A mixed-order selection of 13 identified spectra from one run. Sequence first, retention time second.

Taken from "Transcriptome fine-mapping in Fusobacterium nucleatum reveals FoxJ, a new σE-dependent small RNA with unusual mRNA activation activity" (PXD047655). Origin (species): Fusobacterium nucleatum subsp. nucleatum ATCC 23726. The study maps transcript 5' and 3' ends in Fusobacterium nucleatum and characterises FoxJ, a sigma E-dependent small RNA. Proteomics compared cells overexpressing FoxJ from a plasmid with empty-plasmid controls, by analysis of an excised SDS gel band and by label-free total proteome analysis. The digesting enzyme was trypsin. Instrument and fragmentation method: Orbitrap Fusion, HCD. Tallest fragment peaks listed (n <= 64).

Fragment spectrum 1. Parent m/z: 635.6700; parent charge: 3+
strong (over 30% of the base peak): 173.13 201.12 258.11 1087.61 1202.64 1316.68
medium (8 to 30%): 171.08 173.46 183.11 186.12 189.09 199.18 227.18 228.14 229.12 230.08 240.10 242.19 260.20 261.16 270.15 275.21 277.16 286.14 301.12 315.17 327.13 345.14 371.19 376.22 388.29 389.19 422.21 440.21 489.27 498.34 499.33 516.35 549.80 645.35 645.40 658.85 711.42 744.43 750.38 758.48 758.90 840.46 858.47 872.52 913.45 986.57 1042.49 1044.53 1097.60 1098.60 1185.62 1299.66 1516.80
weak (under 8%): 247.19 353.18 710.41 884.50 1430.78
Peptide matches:
* ISSTSLNDTNNLEQLKK - 99%
Annotation:
internal-ST-H2O 171.08
a2 173.13
b2-H2O 183.11
internal-ST 189.09
b2 201.12
internal-LN 228.14
internal-ND 230.08
internal-EQ-H2O 240.10
internal-LK 242.19
internal-EQ 258.11
b3-H2O 270.15
y2 275.21
internal-SLN 315.17
b4-H2O 371.19
y3 388.29
y4-H2O 498.34
y4-NH3 499.33
y4 516.35
y5 645.40
y11++ 658.85
y13-NH3++ 750.38
y6 758.48
y13++ 758.90
y7 872.52
y8 986.57
y9 1087.61
y10-NH3 1185.62
y10 1202.64
y11-NH3 1299.66
y11 1316.68
y13 1516.80
RT (min): 59.9

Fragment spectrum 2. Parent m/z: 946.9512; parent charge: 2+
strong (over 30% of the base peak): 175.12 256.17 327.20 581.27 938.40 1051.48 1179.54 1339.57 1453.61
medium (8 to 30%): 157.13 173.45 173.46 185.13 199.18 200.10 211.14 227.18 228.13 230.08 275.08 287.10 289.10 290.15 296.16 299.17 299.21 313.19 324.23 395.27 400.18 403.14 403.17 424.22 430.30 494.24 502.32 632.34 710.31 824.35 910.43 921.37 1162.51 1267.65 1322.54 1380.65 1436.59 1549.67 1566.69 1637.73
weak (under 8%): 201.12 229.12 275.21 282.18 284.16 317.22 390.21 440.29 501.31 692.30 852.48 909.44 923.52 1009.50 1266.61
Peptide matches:
* AALALNC(+57.02)QINNESGFDR - 99%
Annotation:
internal-AL-CO 157.13
y1 175.12
internal-AL 185.13
internal-LN 228.13
b3 256.17
internal-NC(+57.02) 275.08
internal-C(+57.02)Q 289.10
y2 290.15
internal-ALN 299.17
a4 299.21
b4 327.20
internal-NC(+57.02)Q 403.14
b5 440.29
y4 494.24
y5 581.27
y6-H2O 692.30
y6 710.31
y7 824.35
y8-NH3 921.37
y8 938.40
y9 1051.48
y10-NH3 1162.51
y10 1179.54
y11-NH3 1322.54
y11 1339.57
y12-NH3 1436.59
y12 1453.61
y13-NH3 1549.67
y13 1566.69
y14 1637.73
RT (min): 74.4

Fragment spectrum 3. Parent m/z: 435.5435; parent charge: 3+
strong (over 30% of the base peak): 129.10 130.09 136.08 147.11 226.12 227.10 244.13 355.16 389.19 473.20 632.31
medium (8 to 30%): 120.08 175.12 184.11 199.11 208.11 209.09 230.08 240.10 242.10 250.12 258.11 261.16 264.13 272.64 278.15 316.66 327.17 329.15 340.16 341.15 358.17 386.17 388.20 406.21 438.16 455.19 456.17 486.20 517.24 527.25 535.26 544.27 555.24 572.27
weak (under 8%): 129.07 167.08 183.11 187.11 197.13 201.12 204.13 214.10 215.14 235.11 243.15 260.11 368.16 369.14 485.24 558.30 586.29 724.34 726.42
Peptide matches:
* DKNDVTPEQMK - 99%
Annotation:
y1-H2O 129.10
y1-NH3 130.09
y1 147.11
internal-VT-H2O 183.11
internal-TP 199.11
internal-VT 201.12
b2-H2O 226.12
b2-NH3 227.10
internal-ND 230.08
internal-EQ-H2O 240.10
internal-KN 243.15
b2 244.13
internal-EQ 258.11
internal-QM 260.11
y2 278.15
y5++ 316.66
internal-NDV 329.15
b3-H2O 340.16
b3-NH3 341.15
internal-PEQ 355.16
b3 358.17
y3-H2O 388.20
y3-NH3 389.19
y3 406.21
b4-H2O 455.19
b4-NH3 456.17
b4 473.20
internal-PEQM 486.20
y4-H2O 517.24
y4 535.26
a5 544.27
b5-NH3 555.24
b5 572.27
y10-H2O++ 586.29
y5 632.31
RT (min): 33.6

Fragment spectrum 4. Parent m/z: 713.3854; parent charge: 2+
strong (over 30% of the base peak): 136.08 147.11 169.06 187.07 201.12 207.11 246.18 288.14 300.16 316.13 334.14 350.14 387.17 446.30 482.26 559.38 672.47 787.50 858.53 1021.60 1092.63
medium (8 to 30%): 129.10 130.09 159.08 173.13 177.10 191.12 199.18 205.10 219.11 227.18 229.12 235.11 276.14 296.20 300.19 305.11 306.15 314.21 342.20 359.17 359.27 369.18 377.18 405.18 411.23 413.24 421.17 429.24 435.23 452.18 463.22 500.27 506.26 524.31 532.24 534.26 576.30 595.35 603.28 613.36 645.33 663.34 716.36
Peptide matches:
* EGFAYADLISLVK - 99%
Annotation:
y1-H2O 129.10
y1-NH3 130.09
imm(Y) 136.08
y1 147.11
a2 159.08
b2-H2O 169.06
internal-IS-CO 173.13
internal-GF-CO 177.10
b2 187.07
internal-FA-CO 191.12
internal-LI-CO 199.18
internal-IS 201.12
internal-GF 205.10
internal-AY-CO 207.11
internal-FA 219.11
internal-LI 227.18
internal-DL 229.12
internal-AY 235.11
y2 246.18
internal-GFA 276.14
internal-LIS-H2O 296.20
internal-ADL 300.16
internal-SLV 300.19
a3 306.15
internal-LIS 314.21
b3-H2O 316.13
b3 334.14
internal-DLI 342.20
internal-YAD 350.14
y3 359.27
a4 377.18
b4-H2O 387.17
b4 405.18
internal-ADLI 413.24
internal-AYAD 421.17
internal-DLIS 429.24
y4 446.30
internal-YADL 463.22
y5 559.38
y6 672.47
y7 787.50
y8 858.53
y9 1021.60
y10 1092.63
RT (min): 121.4

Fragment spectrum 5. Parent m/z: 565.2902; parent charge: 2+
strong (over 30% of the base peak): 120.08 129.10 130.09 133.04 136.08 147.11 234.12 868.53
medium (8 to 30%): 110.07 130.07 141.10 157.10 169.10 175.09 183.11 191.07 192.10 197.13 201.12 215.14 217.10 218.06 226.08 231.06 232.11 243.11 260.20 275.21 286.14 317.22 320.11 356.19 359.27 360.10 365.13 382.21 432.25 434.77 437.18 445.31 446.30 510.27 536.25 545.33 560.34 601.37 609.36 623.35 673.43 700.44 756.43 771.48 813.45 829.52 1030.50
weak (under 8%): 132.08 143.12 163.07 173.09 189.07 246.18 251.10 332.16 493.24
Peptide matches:
* VGC(+57.02)GFYSVIK - 99%
Annotation:
imm(F) 120.08
a2 129.10
y1-NH3 130.09
imm(C(cam)) 133.04
imm(Y) 136.08
y1 147.11
b2 157.10
y2 260.20
y3 359.27
internal-C(+57.02)GF 365.13
y4 446.30
y5 609.36
y6 756.43
y7 813.45
y9 1030.50
Probably mixed in: NFPAVNQIVK (2+), giving y2 246.18, y5 601.37, y6 700.44, y7 771.48, y8 868.53
RT (min): 75.1

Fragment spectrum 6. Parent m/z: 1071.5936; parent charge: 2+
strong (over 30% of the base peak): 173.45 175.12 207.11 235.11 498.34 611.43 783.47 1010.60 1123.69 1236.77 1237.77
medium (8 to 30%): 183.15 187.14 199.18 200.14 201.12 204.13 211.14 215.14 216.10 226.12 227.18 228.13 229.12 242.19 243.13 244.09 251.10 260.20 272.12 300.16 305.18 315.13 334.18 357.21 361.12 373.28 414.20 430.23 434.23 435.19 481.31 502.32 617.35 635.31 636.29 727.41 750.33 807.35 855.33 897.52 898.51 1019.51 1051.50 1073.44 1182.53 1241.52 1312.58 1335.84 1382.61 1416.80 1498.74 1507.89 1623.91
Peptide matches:
* IKDYDGDVLIINGDIPLIR - 99%
Annotation:
y1 175.12
b2 242.19
internal-GDV 272.12
b3 357.21
y4-NH3 481.31
y4 498.34
y5 611.43
b5 635.31
y7 783.47
b7 807.35
y8 897.52
y9 1010.60
b9 1019.51
y10 1123.69
y11 1236.77
y11 13C 1237.77
y12 1335.84
y14 1507.89
RT (min): 107.4

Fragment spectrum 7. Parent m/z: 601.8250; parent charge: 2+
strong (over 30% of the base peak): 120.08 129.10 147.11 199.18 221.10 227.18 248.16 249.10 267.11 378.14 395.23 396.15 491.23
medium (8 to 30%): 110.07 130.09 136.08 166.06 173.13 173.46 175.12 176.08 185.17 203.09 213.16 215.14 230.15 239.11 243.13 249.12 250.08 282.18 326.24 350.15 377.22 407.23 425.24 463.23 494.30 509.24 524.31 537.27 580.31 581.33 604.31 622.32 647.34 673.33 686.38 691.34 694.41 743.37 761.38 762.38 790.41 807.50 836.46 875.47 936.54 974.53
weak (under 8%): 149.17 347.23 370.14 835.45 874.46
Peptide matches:
* EHEIISVFTK - 99%
Annotation:
imm(H) 110.07
imm(F) 120.08
y1-H2O 129.10
y1-NH3 130.09
y1 147.11
internal-II-CO 199.18
internal-EI-CO 215.14
internal-II 227.18
y2-H2O 230.15
a2 239.11
internal-EI 243.13
y2 248.16
b2-H2O 249.10
internal-FT 249.12
b2 267.11
y3-H2O 377.22
b3-H2O 378.14
y3 395.23
b3 396.15
b4-H2O 491.23
y4 494.30
b4 509.24
y5 581.33
b5-H2O 604.31
b5 622.32
b6-H2O 691.34
y6 694.41
b7-H2O 790.41
y7 807.50
y8 936.54
RT (min): 69.6

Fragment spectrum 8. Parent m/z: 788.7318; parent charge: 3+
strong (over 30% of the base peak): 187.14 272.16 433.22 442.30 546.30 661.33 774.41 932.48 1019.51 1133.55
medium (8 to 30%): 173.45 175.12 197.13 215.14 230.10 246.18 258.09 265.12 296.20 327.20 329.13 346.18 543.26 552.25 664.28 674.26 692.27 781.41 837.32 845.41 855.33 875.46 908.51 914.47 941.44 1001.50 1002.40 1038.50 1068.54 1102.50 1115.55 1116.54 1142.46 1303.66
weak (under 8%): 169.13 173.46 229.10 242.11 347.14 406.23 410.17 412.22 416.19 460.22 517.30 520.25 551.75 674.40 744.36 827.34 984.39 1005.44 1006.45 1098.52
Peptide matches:
* TIGMSALQGTTGLNSGTIDLSGNR - 99%
Annotation:
y1 175.12
a2 187.14
b2-H2O 197.13
b2 215.14
b3 272.16
y3 346.18
internal-GMSA 347.14
y4-NH3 416.19
y4 433.22
b6-H2O 543.26
y5 546.30
y6 661.33
y7 774.41
y8 875.46
y9-H2O 914.47
y9 932.48
y10-H2O 1001.50
y10 1019.51
y11-H2O 1115.55
y11-NH3 1116.54
y11 1133.55
y13 1303.66
RT (min): 92.3

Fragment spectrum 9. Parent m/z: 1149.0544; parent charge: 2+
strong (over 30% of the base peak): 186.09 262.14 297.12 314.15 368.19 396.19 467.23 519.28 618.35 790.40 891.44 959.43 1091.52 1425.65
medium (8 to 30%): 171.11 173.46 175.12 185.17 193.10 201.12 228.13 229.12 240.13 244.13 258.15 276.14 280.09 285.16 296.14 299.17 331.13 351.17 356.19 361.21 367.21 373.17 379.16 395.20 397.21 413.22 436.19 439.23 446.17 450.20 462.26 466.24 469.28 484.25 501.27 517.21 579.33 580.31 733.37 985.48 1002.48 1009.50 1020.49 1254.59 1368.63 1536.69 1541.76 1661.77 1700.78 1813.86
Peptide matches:
* QGQVALFQGNYAETGDVGTVDK - 99%
Annotation:
internal-VA 171.11
b2 186.09
internal-TV 201.12
internal-QV 228.13
internal-VGT-H2O 240.13
y2-H2O 244.13
internal-VGT 258.15
y2 262.14
internal-FQ 276.14
internal-GQV 285.16
b3-H2O 296.14
b3-NH3 297.12
internal-QVA 299.17
b3 314.15
internal-GQVA 356.19
y3 361.21
internal-TGDV 373.17
b4-H2O 395.20
b4-NH3 396.19
b4 413.22
y4 462.26
b5-H2O 466.24
b5-NH3 467.23
b5 484.25
y5-H2O 501.27
y5 519.28
b6-H2O 579.33
b6-NH3 580.31
y6 618.35
y7 733.37
y8 790.40
y9 891.44
y10-H2O 1002.48
y10 1020.49
y11 1091.52
y12 1254.59
y13 1368.63
y14 1425.65
y15-NH3 1536.69
b16-H2O 1661.77
y16 1700.78
y17 1813.86
RT (min): 81.2

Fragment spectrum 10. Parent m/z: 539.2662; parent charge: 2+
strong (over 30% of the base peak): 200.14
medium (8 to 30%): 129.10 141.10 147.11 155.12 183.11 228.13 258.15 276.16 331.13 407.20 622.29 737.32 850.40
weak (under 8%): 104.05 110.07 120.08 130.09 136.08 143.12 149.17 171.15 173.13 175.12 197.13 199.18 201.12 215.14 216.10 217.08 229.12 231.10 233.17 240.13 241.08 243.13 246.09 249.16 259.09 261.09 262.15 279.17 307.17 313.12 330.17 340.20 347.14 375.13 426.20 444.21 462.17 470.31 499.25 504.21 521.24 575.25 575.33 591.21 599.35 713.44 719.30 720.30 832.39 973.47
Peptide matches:
* NIIDTNMEK - 99%
Annotation:
imm(M) 104.05
y1-H2O 129.10
y1-NH3 130.09
y1 147.11
a2 200.14
internal-ID-CO 201.12
internal-TN 216.10
internal-DT 217.08
b2 228.13
internal-ID 229.12
internal-NM 246.09
y2-H2O 258.15
internal-ME 261.09
y2 276.16
internal-DTN-H2O 313.12
internal-IDT 330.17
internal-DTN 331.13
internal-TNM 347.14
internal-NME 375.13
y3 407.20
internal-IDTN 444.21
internal-DTNM 462.17
y4-NH3 504.21
y4 521.24
y5 622.29
y6-H2O 719.30
y6 737.32
y7-H2O 832.39
y7 850.40
RT (min): 52.7

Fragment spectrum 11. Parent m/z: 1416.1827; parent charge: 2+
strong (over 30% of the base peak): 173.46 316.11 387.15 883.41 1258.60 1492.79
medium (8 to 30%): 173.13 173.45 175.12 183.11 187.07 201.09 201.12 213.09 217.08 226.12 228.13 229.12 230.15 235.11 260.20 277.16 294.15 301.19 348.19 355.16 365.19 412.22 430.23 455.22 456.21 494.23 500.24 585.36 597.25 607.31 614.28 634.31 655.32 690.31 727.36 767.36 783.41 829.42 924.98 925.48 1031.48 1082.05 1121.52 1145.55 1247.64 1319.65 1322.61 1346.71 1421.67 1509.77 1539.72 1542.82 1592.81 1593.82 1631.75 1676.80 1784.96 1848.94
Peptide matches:
* ADEALNIGLVNHVYPQETLMEEAM(+15.99)K - 99%
Annotation:
b2 187.07
y2-CH4SO 230.15
y2 294.15
y3-CH4SO 301.19
b3 316.11
internal-PQE 355.16
y3 365.19
b4 387.15
y4-CH4SO 430.23
internal-PQET 456.21
y4 494.23
b5 500.24
b6-NH3 597.25
b6 614.28
y6-CH4SO 690.31
b7 727.36
b8-NH3 767.36
b12 1247.64
y11-CH4SO 1258.60
y11 1322.61
b13 1346.71
y12-CH4SO 1421.67
b14 1509.77
RT (min): 100.2

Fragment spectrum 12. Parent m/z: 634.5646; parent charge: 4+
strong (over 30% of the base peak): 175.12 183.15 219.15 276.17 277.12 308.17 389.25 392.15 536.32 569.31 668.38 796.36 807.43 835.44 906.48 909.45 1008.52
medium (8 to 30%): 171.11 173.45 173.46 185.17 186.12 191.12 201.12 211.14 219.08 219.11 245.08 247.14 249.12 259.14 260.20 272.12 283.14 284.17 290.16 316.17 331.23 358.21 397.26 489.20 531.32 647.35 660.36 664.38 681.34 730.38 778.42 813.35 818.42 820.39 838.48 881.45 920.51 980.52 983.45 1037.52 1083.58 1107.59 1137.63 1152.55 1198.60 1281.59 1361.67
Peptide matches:
* GIHPEFDLVVFEDMAGNQFLTR - 99%
Annotation:
b2 171.11
y1 175.12
y3-H2O++ 186.12
internal-VF-CO 219.15
internal-ED 245.08
internal-VF 247.14
internal-EF-CO 249.12
y2-NH3 259.14
y2 276.17
internal-EF 277.12
b3-H2O 290.16
b3 308.17
y3 389.25
internal-EFD 392.15
internal-PEFD 489.20
y4 536.32
y5-NH3 647.35
y5 664.38
b6 681.34
y6 778.42
b7 796.36
y7-NH3 818.42
y7 835.44
a8 881.45
y8 906.48
b8 909.45
a9 980.52
b9 1008.52
y9 1037.52
b10 1107.59
y10 1152.55
y11 1281.59
RT (min): 130.2

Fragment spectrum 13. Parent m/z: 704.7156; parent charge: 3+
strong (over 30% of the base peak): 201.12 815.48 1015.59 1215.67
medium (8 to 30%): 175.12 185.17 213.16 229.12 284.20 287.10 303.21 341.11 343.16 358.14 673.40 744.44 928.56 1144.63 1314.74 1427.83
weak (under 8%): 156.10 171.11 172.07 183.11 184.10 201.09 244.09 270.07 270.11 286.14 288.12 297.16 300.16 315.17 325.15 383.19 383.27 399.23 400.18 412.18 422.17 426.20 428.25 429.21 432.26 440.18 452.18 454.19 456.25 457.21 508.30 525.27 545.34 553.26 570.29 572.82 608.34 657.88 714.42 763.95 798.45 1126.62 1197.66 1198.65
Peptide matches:
* DLNGDAVLVAESIAAQIEKR - 99%
Annotation:
internal-AV 171.11
internal-NG 172.07
y1 175.12
internal-VL-CO 185.17
internal-AE 201.09
a2 201.12
internal-VL 213.16
b2 229.12
internal-GDA 244.09
internal-AES-H2O 270.11
internal-AVL 284.20
internal-DAV 286.14
internal-NGD 287.10
internal-AES 288.12
internal-VAE 300.16
y2 303.21
a3 315.17
b3-H2O 325.15
b3 343.16
internal-NGDA 358.14
internal-AVLV 383.27
internal-DAVL 399.23
b4 400.18
y3 432.26
y9++ 508.30
y4 545.34
y10++ 572.82
y11++ 608.34
y12++ 657.88
y5 673.40
y13++ 714.42
y6 744.44
y14++ 763.95
y7-NH3 798.45
y7 815.48
y8 928.56
y9 1015.59
y10-H2O 1126.62
y10 1144.63
y11-H2O 1197.66
y11-NH3 1198.65
y11 1215.67
y12 1314.74
y13 1427.83
RT (min): 132.3